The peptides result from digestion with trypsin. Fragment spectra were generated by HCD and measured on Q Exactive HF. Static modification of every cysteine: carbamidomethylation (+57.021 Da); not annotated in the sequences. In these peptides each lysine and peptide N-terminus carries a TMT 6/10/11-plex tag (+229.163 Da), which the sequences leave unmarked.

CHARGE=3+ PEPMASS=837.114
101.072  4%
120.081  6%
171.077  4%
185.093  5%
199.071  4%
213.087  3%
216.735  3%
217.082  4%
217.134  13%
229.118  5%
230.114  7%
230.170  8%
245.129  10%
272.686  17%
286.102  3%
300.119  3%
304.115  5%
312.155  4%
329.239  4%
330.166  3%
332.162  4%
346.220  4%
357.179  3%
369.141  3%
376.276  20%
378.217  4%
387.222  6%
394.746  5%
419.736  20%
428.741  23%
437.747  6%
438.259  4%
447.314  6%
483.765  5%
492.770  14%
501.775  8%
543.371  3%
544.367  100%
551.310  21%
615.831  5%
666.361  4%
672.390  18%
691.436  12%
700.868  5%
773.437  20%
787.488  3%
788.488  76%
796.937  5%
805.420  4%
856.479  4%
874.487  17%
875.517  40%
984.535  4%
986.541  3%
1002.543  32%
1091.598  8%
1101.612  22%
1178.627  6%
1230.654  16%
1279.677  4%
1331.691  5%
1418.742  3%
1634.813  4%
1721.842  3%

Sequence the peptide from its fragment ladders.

The neutral mass calculated from the precursor m/z 837.114 and charge 3+ is 2508.320 Da.

y ions read from the C-terminal end; the starting point is water plus a proton (19.018):
y1 376.276: +357.258 = K(+229.16)
y2 447.314: +71.038 = A
y3 544.367: +97.053 = P
y4 691.436: +147.069 = F
y5 788.488: +97.052 = P
y6 875.517: +87.029 = S
y8 1091.598: +216.081 = a gap that could be D + T, or E + S
y9 1178.627: +87.029 = S
y10 1279.677: +101.050 = T
From the last y ion to the whole peptide (MH+): 1229.65 = an unassigned stretch

From a start of one proton (1.007), the b ions read from the N-terminal end:
b1 329.239: +328.232 = V with the terminal +229.16
b? 672.390: +343.151 = an unassigned stretch
b? 773.437: +101.047 = T
b? 874.487: +101.050 = T
b? 1002.543: +128.056 = Q
b? 1101.612: +99.069 = V
b? 1230.654: +129.042 = E
b? 1331.691: +101.037 = T
b? 1418.742: +87.051 = S
b? 1634.813: +216.071 = a gap that could be D + T, or E + S
b? 1721.842: +87.029 = S

What the steps support is V{343.151}TTQVETS{216.071}SPFPAK; they leave the rest open.

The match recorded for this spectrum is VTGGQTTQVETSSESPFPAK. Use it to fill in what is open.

TGGQ accounts for the 343.151 gap (calc. 343.149).
SE accounts for the 216.071 gap (calc. 216.075).
The peptide's calculated mass is 2508.311 Da.

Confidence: almost certain
Identified fragments: 544.367 -> y3, 788.488 -> y5, 875.517 -> y6, 1002.543 -> b8, 1101.612 -> b9, 376.276 -> y1, 773.437 -> b6, 672.390 -> b5, 874.487 -> b7, 272.686 -> y3++, 1230.654 -> b10, 217.134 -> internal PF-CO, 691.436 -> y4, 245.129 -> internal PF, 230.170 -> cleaved tag, 1091.598 -> y8, 230.114 -> internal QT, 447.314 -> y2, 1178.627 -> y9, 120.081 -> immonium F, 304.115 -> internal SSE, 394.746 -> y5++, 185.093 -> internal SP, 229.118 -> internal VE, 1331.691 -> b11, 438.259 -> y6++, 312.155 -> internal VET-H2O, 329.239 -> b1, 1279.677 -> y10, 217.082 -> internal SE, 199.071 -> internal SE-H2O, 856.479 -> b7-H2O, 332.162 -> internal SPF, 984.535 -> b8-H2O, 101.072 -> immonium Q, 1634.813 -> b14, 346.220 -> y4++, 357.179 -> internal QVE, 1721.842 -> b15, 286.102 -> internal SSE-H2O, 330.166 -> internal VET, 1418.742 -> b12